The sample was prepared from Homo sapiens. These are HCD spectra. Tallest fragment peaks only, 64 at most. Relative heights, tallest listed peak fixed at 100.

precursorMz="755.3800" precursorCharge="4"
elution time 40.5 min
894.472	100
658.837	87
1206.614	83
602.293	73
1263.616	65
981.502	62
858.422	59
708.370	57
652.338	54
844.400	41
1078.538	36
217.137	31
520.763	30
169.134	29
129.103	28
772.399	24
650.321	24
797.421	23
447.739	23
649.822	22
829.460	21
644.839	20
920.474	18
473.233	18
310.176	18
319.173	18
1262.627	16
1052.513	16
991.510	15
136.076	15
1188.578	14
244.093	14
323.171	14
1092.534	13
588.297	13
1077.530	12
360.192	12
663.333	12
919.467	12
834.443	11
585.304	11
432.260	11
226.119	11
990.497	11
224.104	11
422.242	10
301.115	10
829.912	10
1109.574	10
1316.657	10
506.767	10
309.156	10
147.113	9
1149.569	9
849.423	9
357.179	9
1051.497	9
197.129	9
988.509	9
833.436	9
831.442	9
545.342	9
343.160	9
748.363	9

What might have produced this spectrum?
KVSGDYGHPVYIVQDGPPQSPPNIYYK
Confidence: very strong

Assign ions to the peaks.
147.113 (y1 +K), 310.176 (y2 +Y), 797.421 (y6), 894.472 (y7 +P), 447.739 (y7^2), 981.502 (y8 +S), 1109.574 (y9 +Q), 1206.614 (y10 +P), 652.338 (y11^2 +P), 650.321 (b6), 844.400 (b8 +GH), 520.763 (b10^2 +PV), 602.293 (b11^2 +Y), 1316.657 (b12 +I), 658.837 (b12^2), 708.370 (b13^2 +V), 772.399 (b14^2 +Q), 829.912 (b15^2 +D), 858.422 (b16^2 +G), 849.423 (b24^3), 129.103 (y1-H2O), 1092.534 (y9-NH3), 169.134 (internal PV-CO), 197.129 (internal PV), 226.119 (internal PQ), 244.093 (internal QD), 301.115 (internal QDG), 309.156 (internal PPN), 323.171 (internal PPQ), 343.160 (internal VQD), 360.192 (internal PVY), 422.242 (internal PPNI), 585.304 (internal PPNIY), 748.363 (internal PPNIYY), 136.076 (immonium Y)

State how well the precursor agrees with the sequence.
The deviation from the calculated m/z of 755.3804 is -0.5 ppm.